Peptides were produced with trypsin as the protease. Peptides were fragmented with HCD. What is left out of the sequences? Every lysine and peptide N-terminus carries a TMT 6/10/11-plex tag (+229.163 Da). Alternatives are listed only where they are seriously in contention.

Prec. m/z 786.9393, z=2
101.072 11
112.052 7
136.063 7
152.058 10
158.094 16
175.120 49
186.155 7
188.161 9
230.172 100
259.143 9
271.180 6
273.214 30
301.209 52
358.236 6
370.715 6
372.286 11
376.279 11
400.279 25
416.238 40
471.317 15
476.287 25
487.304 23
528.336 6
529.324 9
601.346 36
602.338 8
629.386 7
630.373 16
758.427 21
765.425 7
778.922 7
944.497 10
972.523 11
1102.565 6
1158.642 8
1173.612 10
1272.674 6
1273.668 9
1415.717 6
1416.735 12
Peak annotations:
y_1 +R	175.12
y_4 +AQL	487.30
y_5 +N	601.35
y_8 +EVD	944.50
y_10 +GT	1102.57
y_11 +A	1173.61
y_12 +V	1272.67
b_1 +A	301.21
b_2 +V	400.28
b_3 +A	471.32
b_4 +G	528.34
b_5 +T	629.39
b_6 +E	758.43
b_8 +VD	972.52
y_1-NH3	158.09
y_2-NH3	271.18
a_1	273.21
a_2	372.29
imm Q	101.07
intact tag	230.17
y_12 iso1	1273.67
Possible identities:
1. AVAGTEVDNAQLR: 99%
Chemical formula: C63[13C]4H114N19[15N]O23 | Precursor mass error: +10.8 ppm | Bond coverage: 9 of 12 | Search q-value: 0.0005 | Measured neutral mass: 1571.864 Da | Order taken from the database: V7-D8, A10-L12